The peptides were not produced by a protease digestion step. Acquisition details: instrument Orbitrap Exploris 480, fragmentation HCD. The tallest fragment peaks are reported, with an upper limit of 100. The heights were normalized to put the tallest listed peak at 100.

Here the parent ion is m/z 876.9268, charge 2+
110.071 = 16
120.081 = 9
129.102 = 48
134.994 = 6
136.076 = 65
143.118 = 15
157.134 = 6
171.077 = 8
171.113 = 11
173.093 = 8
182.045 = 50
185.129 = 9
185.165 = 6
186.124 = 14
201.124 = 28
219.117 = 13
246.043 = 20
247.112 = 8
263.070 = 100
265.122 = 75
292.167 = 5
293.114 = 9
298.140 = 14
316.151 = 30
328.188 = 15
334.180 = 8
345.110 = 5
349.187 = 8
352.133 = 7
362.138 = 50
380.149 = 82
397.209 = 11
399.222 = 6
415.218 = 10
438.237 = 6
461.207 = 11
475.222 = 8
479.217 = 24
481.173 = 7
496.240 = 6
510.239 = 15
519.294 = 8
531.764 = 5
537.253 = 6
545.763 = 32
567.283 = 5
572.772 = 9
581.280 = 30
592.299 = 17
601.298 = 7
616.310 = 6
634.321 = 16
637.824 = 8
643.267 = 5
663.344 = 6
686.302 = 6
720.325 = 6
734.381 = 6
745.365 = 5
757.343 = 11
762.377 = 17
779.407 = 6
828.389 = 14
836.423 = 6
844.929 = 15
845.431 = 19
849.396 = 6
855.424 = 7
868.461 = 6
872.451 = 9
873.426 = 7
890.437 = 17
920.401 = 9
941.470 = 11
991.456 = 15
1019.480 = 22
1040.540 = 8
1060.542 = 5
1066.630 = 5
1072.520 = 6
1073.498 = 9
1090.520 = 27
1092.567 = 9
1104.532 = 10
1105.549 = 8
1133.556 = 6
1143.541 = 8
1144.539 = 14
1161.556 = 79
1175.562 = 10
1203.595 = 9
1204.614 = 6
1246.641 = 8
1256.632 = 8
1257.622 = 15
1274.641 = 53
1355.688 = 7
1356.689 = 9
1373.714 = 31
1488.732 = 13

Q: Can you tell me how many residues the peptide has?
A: Number of residues: 16.

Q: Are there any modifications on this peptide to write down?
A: Yes, the peptide carries oxidation on M15.

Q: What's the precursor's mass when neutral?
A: Mass (neutral) 1751.839 Da, computed as (m/z − 1.00728) × 2.

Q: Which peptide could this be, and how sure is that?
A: GLYGKDQQEAALVDM(+15.99)V
ID confidence: confident

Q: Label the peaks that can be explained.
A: 265.122 [y2], 380.149 [y3], 479.217 [y4], 592.299 [y5], 663.344 [y6], 734.381 [y7], 171.113 [b2], 334.180 [b3], 519.294 [b5], 634.321 [b6], 762.377 [b7], 890.437 [b8], 1019.480 [b9], 510.239 [b9 2+], 1090.520 [b10], 545.763 [b10 2+], 1161.556 [b11], 581.280 [b11 2+], 1274.641 [b12], 637.824 [b12 2+], 1373.714 [b13], 1488.732 [b14], 201.124 [y2-CH4SO], 247.112 [y2-H2O], 316.151 [y3-CH4SO], 362.138 [y3-H2O], 415.218 [y4-CH4SO], 461.207 [y4-H2O], 616.310 [b6-H2O], 1073.498 [b10-NH3], 537.253 [b10-NH3 2+], 1143.541 [b11-H2O], 1144.539 [b11-NH3], 572.772 [b11-NH3 2+], 1256.632 [b12-H2O], 1257.622 [b12-NH3], 1355.688 [b13-H2O], 1356.689 [b13-NH3], 143.118 [a2], 1133.556 [a11], 1246.641 [a12], 844.929 [precursor-CH4SO 2+], 157.134 [int AL-CO], 185.129 [int AL], 186.124 [int GK], 263.070 [int DM(+15.99)], 328.188 [int LVD], 349.187 [int YGK], 399.222 [int ALVD], 475.222 [int LVDM(+15.99)], 136.076 [imm. Y], 845.431 [precursor-CH4SO 2+ isotope]

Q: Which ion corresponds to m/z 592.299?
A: Assignment for m/z 592.299: y5, i.e. the last 5 residues (LVDMV), charge 1+.